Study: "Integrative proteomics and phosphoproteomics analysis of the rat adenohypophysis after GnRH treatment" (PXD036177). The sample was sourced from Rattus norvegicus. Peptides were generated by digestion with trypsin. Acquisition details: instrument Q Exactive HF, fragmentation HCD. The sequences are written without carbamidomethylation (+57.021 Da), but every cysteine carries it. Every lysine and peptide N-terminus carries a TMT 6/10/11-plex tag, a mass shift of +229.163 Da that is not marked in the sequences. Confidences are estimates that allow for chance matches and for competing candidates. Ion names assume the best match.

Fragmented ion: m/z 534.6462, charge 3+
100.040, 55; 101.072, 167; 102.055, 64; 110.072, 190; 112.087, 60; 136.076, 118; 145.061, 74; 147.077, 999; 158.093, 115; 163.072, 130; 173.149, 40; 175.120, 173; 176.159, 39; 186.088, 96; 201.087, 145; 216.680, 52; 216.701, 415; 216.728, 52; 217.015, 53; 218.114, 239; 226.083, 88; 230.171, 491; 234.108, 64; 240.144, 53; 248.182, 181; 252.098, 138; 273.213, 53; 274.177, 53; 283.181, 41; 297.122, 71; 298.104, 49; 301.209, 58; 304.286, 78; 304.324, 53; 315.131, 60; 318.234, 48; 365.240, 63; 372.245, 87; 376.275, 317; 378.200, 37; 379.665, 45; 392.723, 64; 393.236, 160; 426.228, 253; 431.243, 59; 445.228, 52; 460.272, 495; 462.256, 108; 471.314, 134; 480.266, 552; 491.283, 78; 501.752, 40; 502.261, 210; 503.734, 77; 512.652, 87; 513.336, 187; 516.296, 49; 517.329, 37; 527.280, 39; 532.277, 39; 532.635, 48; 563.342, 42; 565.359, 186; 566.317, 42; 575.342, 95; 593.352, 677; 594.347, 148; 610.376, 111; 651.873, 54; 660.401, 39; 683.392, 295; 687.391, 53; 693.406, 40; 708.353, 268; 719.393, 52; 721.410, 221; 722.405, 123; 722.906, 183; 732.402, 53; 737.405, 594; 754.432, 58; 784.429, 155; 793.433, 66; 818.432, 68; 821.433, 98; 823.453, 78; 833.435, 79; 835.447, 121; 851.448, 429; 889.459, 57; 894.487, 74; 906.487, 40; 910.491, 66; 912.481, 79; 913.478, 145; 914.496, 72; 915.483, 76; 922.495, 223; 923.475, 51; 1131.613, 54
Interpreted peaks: {"y6^2": 460.27, "intact tag": 230.17, "b5": 683.39, "y1": 175.12, "b3": 471.31, "y1-17": 158.09, "b2": 372.25, "R-17 immonium": 112.09, "b6": 754.43, "b1": 301.21, "y8": 1131.61, "y4-17": 732.40, "a1": 273.21, "y8^2": 566.32}
Proposed peptide: AAVPDAVGKCR (prob. 90%)
Modified residues: only the fixed ones
Elemental formula: C63[13C]8H122N18[15N]2O19S
Calculated monoisotopic mass: 1600.9125 Da
Bonds covered: 6 of 10
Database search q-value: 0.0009
Neutral mass: 1600.917 Da
Residues the ladder does not order: P4-D5, V7-C10